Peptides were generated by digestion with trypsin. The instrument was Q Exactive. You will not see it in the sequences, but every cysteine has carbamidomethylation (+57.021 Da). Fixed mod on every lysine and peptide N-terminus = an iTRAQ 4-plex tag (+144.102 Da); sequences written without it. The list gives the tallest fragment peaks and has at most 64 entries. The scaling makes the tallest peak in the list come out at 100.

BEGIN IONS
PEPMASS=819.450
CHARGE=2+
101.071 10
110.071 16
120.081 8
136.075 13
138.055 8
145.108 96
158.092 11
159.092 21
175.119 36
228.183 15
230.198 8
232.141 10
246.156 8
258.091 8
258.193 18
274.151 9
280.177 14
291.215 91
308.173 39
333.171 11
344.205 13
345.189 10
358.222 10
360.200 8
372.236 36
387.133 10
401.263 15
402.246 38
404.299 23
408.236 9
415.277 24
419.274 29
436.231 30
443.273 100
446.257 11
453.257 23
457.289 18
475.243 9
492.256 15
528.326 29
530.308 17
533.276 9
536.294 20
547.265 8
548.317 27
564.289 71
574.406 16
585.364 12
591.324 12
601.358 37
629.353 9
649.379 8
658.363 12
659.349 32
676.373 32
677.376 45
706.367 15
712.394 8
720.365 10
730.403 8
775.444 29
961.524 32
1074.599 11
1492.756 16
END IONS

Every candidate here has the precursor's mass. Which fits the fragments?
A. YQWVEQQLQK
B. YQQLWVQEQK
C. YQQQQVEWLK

Option: B; peptide: YQQLWVQEQK.

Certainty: secure, 99%
Fragment ions:
101.071: Q immonium
136.075: Y immonium
145.108: cleaved tag
159.092: W immonium
280.177: a1
291.215: y1
308.173: b1
401.263: y2-H2O
402.246: y2-NH3
408.236: a2
419.274: y2
436.231: b2
530.308: y3-H2O
536.294: a3
547.265: b3-NH3
548.317: y3
564.289: b3
649.379: a4
658.363: y4-H2O
659.349: y4-NH3
676.373: y4
677.376: b4
775.444: y5
961.524: y6
1074.599: y7